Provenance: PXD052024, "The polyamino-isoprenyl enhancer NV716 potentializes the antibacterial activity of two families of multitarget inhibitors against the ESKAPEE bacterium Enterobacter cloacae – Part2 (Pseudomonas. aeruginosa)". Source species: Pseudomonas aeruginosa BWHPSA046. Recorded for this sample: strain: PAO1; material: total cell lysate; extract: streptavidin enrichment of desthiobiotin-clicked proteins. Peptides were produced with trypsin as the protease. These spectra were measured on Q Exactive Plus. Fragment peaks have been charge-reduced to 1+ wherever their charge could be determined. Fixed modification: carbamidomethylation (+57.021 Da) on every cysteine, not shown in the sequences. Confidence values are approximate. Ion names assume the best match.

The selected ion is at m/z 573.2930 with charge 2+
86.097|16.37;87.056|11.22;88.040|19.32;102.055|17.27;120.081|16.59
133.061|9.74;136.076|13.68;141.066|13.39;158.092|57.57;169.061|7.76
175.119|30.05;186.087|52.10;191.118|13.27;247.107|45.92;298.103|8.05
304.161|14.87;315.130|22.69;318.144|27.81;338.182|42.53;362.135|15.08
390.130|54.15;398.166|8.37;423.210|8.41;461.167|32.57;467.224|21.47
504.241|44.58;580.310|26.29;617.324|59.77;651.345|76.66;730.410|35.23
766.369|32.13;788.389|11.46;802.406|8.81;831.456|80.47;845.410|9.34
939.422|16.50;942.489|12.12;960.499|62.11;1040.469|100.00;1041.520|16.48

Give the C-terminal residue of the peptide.
That is arginine (R).

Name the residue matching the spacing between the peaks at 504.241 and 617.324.
The two peaks differ by 113.083; this matches leucine or isoleucine (L/I), residue mass 113.084.

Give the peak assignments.
175.119 [y1]; 304.161 [y2]; 504.241 [y4]; 617.324 [y5]; 730.410 [y6]; 831.456 [y7]; 960.499 [y8]; 186.087 [b2]; 315.130 [b3]; 942.489 [y8-H2O]; 169.061 [b2-NH3]; 298.103 [b3-NH3]; 398.166 [b4-H2O]; 87.056 [a1]; 158.092 [a2]; 86.097 [immonium L/I]; 102.055 [immonium E]

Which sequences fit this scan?
NAETLLAEER (almost certain, 99%)